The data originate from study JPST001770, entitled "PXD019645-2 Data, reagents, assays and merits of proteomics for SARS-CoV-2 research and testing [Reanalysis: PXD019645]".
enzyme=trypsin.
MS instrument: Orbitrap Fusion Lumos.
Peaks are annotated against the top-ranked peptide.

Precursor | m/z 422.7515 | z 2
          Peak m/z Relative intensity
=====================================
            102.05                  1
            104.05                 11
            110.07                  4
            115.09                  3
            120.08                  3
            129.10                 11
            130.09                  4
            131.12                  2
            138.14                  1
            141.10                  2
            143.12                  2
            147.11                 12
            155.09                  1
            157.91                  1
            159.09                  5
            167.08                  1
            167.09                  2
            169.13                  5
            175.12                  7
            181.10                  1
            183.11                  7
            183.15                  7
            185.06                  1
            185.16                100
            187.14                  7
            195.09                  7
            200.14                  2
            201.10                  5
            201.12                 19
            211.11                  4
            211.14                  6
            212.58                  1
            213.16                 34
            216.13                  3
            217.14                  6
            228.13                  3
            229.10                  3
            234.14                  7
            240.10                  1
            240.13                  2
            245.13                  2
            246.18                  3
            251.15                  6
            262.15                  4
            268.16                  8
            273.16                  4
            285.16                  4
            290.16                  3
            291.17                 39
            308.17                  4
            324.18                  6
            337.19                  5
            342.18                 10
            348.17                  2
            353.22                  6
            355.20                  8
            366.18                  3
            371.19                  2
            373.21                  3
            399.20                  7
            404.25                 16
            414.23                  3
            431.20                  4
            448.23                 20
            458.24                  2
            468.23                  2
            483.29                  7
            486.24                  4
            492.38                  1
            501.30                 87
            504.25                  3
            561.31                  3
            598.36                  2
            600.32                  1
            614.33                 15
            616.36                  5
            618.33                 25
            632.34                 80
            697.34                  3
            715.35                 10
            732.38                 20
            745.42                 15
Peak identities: y_1 +K (147.11); y_2 +S (234.14); y_3 +G (291.17); y_4 +L (404.25); y_5 +P (501.30); y_5^2+ (251.15); y_6 +M (632.34); y_7 +I (745.42); b_2 +VI (213.16); y_1-H2O (129.10); y_1-NH3 (130.09); y_2-H2O (216.13); y_3-H2O (273.16); y_5-H2O (483.29); y_6-H2O (614.33); a_2 (185.16); PL-CO internal (183.15); MP-CO internal (201.10); PL internal (211.14); MP internal (229.10); PLG internal (268.16); IMP internal (342.18); PLGS internal (355.20); MPLG internal (399.20); M immonium (104.05)
Peptide: VIMPLGSK
How sure: high
Other possibilities: nothing close
Mods: none; Chemical formula: C38H69N9O10S; Precursor mass error: -0.4 ppm; Explained intensity: 66%; Backbone bonds with an ion: 7 of 7